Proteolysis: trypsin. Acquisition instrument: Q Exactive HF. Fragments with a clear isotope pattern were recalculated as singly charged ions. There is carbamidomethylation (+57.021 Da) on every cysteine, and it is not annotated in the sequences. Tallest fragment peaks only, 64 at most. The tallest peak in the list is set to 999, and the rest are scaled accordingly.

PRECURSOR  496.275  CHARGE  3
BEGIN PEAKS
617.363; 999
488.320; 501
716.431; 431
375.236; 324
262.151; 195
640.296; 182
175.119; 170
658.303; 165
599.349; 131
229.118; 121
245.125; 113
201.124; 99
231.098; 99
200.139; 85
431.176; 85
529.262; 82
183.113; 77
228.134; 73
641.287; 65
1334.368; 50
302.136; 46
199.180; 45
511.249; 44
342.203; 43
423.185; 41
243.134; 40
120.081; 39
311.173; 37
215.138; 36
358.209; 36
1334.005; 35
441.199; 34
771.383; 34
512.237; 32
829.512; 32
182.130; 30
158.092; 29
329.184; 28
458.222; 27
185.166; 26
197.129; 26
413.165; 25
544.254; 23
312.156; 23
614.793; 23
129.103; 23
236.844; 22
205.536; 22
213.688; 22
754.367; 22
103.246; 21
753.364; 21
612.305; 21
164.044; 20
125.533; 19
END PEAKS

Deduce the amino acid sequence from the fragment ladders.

Since the precursor at m/z 496.275 has charge 3+, its neutral mass is 1485.803 Da.

In the y series, reading runs from the C-terminus and begins at water plus a proton (19.018):
y1 175.119: +156.101 = R
y2 262.151: +87.032 = S
y3 375.236: +113.085 = L/I
y4 488.320: +113.084 = L/I
y5 617.363: +129.043 = E
y6 716.431: +99.068 = V
y7 829.512: +113.081 = L/I
Remaining mass between the last y ion and MH+: 657.30 = residues left unassigned

b series (read from the N-terminus; start 1.007, a proton):
b2 228.134: +227.127 = a gap (could be A + R, or L/I + N, or Q + V, in either order)
b3 329.184: +101.050 = T
b4 458.222: +129.038 = E
b5 529.262: +71.040 = A
b6 658.303: +129.041 = E
b7 771.383: +113.080 = L/I

The steps fix <227.127>TEAELVELLSR, where a mass stands for residues that they leave open. Each L may be isoleucine.

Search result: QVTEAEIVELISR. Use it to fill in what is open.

227.127 Da is QV, whose residues add up to 227.127.
Whole peptide: calculated 1485.804 Da, measured 1485.803.

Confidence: firm
Ions assigned:
mz,ion
158.09,y1-NH3
175.12,y1
183.11,int VT-H2O
200.14,a2
201.12,int VT
215.14,int EI-CO
228.13,b2
229.12,int VE
231.10,int TE
243.13,int EI
245.13,y2-NH3
262.15,y2
302.14,int TEA
311.17,b3-H2O
312.16,b3-NH3
329.18,b3
342.20,int EIV
358.21,y3-NH3
375.24,y3
431.18,int TEAE
441.20,b4-NH3
458.22,b4
488.32,y4
511.25,b5-H2O
512.24,b5-NH3
529.26,b5
599.35,y5-H2O
617.36,y5
640.30,b6-H2O
658.30,b6
716.43,y6
754.37,b7-NH3
771.38,b7
829.51,y7